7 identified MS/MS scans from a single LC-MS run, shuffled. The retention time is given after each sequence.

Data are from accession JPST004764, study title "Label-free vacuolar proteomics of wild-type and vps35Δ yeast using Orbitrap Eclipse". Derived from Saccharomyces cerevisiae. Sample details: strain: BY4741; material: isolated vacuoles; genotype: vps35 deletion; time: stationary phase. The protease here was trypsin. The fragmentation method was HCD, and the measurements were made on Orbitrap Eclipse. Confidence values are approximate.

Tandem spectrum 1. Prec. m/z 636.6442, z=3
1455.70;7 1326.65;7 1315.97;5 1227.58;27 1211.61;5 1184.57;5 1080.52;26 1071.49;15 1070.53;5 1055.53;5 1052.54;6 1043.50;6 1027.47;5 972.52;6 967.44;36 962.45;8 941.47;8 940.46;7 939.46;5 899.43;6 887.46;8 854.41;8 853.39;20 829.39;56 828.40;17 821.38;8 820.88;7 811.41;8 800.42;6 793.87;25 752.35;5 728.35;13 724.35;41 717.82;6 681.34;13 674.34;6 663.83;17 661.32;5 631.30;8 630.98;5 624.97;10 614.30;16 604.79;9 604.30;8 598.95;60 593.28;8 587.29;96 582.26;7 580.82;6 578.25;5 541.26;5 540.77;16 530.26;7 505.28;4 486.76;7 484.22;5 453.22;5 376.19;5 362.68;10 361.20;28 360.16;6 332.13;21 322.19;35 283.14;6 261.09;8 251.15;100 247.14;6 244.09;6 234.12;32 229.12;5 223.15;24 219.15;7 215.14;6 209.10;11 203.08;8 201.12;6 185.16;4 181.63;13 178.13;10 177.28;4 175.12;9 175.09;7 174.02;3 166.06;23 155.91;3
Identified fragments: 175.12 = y1 +R, 361.20 = y2 +W, 587.29 = y4 +PE, 724.35 = y5 +H, 362.68 = y5^2, 853.39 = y6 +E, 967.44 = y7 +N, 484.22 = y7^2, 1080.52 = y8 +L, 540.77 = y8^2, 1227.58 = y9 +F, 614.30 = y9^2, 1326.65 = y10 +V, 663.83 = y10^2, 1455.70 = y11 +E, 728.35 = y11^2, 793.87 = y12^2 +M, 829.39 = y13^2 +A, 598.95 = y14^3 +H, 251.15 = b2 +LH, 322.19 = b3 +A, 453.22 = b4 +M, 582.26 = b5 +E, 681.34 = b6 +V, 828.40 = b7 +F, 1055.53 = b9 +LN, 1184.57 = b10 +E, 661.32 = b11^2 +H, 820.88 = y13-NH3^2, 223.15 = a2, 175.09 = int AM-CO, 201.12 = int EV-CO, 203.08 = int AM, 209.10 = int HA, 219.15 = int VF-CO, 229.12 = int EV, 244.09 = int NE, 247.14 = int VF, 261.09 = int ME, 332.13 = int AME, 360.16 = int MEV, 376.19 = int EVF, 821.38 = y13-NH3^2 M+1
Likeliest peptide: LHAMEVFLNEHPEWR
Certainty: confident, 99%
RT: 45.3 min

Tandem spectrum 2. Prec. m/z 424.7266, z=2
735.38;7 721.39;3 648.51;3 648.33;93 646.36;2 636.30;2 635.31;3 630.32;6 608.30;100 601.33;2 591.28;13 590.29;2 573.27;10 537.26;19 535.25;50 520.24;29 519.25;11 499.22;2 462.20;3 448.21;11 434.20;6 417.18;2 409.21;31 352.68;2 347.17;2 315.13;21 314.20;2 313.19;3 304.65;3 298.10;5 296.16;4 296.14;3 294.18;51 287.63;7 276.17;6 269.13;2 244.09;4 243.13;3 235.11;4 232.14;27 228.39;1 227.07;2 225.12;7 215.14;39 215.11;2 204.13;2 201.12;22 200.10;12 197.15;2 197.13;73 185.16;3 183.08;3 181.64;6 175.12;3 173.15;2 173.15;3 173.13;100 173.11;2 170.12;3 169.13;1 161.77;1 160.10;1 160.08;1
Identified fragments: 175.12 = y1 +R, 232.14 = y2 +G, 347.17 = y3 +D, 448.21 = y4 +T, 535.25 = y5 +S, 648.33 = y6 +L, 201.12 = b2 +SI, 314.20 = b3 +L, 215.11 = y2-NH3, 630.32 = y6-H2O, 173.13 = a2
Likeliest peptide: SILSTDGR
Certainty: confident, 99%
RT: 15.8 min

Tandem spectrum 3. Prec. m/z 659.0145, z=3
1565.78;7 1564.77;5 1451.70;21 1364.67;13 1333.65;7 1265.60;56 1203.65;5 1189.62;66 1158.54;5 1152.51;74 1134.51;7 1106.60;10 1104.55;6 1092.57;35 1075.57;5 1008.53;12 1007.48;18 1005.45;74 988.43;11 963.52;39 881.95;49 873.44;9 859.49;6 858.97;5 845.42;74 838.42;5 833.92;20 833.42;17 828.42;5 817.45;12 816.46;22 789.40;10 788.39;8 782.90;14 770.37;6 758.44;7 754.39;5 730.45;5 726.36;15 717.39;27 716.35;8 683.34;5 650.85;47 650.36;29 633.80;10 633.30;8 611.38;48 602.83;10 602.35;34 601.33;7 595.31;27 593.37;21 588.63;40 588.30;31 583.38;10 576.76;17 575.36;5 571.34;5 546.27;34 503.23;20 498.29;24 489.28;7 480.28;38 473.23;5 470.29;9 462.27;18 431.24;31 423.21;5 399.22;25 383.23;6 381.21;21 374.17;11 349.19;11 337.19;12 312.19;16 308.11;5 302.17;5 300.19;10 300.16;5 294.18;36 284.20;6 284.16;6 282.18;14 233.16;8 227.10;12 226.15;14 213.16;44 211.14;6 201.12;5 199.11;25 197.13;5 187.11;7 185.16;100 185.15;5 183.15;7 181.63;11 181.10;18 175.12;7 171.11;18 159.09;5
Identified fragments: 294.18 = y2 +FK, 431.24 = y3 +H, 546.27 = y4 +D, 788.39 = y6 +EI, 845.42 = y7 +G, 423.21 = y7^2, 1005.45 = y8 +C(cam), 503.23 = y8^2, 1152.51 = y9 +F, 576.76 = y9^2, 1265.60 = y10 +L, 633.30 = y10^2, 1364.67 = y11 +V, 1451.70 = y12 +S, 726.36 = y12^2, 1564.77 = y13 +L, 782.90 = y13^2, 833.42 = y14^2 +T, 881.95 = y15^2 +P, 588.30 = y15^3, 213.16 = b2 +VL, 611.38 = b6, 770.37 = y6-H2O, 988.43 = y8-NH3, 1134.51 = y9-H2O, 593.37 = b6-H2O, 185.16 = a2, 583.38 = a6, 171.11 = int PT-CO, 181.10 = int PT-H2O, 183.15 = int LP-CO, 187.11 = int SV, 199.11 = int PT, 201.12 = int LS, 211.14 = int LP, 282.18 = int LSV-H2O, 284.16 = int TLS-H2O, 300.16 = int GEI, 300.19 = int LSV, 302.17 = int TLS, 308.11 = int FC(cam), 312.19 = int LPT, 399.22 = int PTLS, 498.29 = int PTLSV, 588.63 = y15^3 M+1, 633.80 = y10^2 M+1, 833.92 = y14^2 M+1, 1565.78 = y13 M+1
Likeliest peptide: VLPTLSVLFC(cam)GEIDHFK
Certainty: confident, 99%
RT: 61.0 min

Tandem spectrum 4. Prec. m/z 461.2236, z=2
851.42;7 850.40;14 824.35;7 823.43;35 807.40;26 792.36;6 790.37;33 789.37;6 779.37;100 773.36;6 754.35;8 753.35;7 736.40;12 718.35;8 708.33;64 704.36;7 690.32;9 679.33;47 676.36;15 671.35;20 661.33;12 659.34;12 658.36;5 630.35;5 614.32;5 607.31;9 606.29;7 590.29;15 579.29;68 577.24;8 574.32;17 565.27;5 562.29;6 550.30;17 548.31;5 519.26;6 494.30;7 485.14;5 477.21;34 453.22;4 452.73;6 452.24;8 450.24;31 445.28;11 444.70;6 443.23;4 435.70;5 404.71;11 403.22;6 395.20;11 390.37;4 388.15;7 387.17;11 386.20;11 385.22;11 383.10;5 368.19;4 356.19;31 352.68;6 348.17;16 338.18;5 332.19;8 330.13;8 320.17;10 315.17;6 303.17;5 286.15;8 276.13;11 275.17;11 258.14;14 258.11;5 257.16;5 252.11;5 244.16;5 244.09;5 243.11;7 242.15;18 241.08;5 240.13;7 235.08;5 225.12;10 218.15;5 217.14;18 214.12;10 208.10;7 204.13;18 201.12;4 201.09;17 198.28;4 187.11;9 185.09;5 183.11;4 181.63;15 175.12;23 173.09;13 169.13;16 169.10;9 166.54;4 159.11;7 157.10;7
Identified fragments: 175.12 = y1 +R, 303.17 = y2 +Q, 450.24 = y3 +F, 579.29 = y4 +E, 708.33 = y5 +E, 779.37 = y6 +A, 850.40 = y7 +A, 214.12 = b3 +AAA, 286.15 = y2-NH3, 690.32 = y5-H2O
Likeliest peptide: AAAEEFQR
Certainty: confident, 99%
RT: 11.3 min

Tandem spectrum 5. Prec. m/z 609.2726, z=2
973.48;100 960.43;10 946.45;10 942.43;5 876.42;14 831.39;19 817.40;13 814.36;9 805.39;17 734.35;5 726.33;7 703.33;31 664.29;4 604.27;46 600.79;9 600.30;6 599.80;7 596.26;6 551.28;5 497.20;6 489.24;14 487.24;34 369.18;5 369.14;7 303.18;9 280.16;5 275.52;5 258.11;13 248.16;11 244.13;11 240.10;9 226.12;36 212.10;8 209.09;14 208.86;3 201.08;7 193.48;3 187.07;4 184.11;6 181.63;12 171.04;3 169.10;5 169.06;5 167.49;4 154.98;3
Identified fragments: 303.18 = y2 +QR, 489.24 = y4 +GE, 604.27 = y5 +D, 703.33 = y6 +V, 831.39 = y7 +Q, 960.43 = y8 +E, 187.07 = b2 +EG, 258.11 = b3 +A, 814.36 = y7-NH3, 942.43 = y8-H2O, 169.06 = b2-H2O, 240.10 = b3-H2O, 369.14 = b4-H2O, 497.20 = b5-H2O, 596.26 = b6-H2O
Likeliest peptide: EGAEQVDGEQR
Certainty: confident, 99%
RT: 8.2 min

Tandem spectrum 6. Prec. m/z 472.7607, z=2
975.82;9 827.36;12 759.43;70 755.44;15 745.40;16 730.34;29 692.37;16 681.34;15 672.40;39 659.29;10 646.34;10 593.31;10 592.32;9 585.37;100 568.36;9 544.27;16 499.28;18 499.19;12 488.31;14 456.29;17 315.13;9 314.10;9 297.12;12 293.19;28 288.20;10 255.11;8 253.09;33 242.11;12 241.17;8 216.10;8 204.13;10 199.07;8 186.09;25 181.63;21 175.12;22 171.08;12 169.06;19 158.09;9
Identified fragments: 175.12 = y1 +R, 288.20 = y2 +L, 488.31 = y4 +SI, 585.37 = y5 +P, 293.19 = y5^2, 672.40 = y6 +S, 759.43 = y7 +S, 186.09 = b2 +AN, 169.06 = b2-NH3, 255.11 = b3-H2O, 158.09 = a2
Likeliest peptide: ANSSPSILR
Certainty: confident, 99%
RT: 16.0 min

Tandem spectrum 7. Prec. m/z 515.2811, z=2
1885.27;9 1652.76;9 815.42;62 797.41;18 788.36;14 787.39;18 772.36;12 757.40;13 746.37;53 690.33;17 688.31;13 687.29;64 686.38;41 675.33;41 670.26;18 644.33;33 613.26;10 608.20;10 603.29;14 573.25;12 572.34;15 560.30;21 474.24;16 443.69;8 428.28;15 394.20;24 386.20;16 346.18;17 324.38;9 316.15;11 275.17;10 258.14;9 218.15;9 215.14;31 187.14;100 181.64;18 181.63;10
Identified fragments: 218.15 = y2 +AK, 428.28 = y4 +PI, 572.34 = y6 +GS, 686.38 = y7 +N, 815.42 = y8 +E, 215.14 = b2 +TL, 797.41 = y8-H2O, 187.14 = a2
Likeliest peptide: TLENGSPIAK
Certainty: confident, 99%
RT: 15.2 min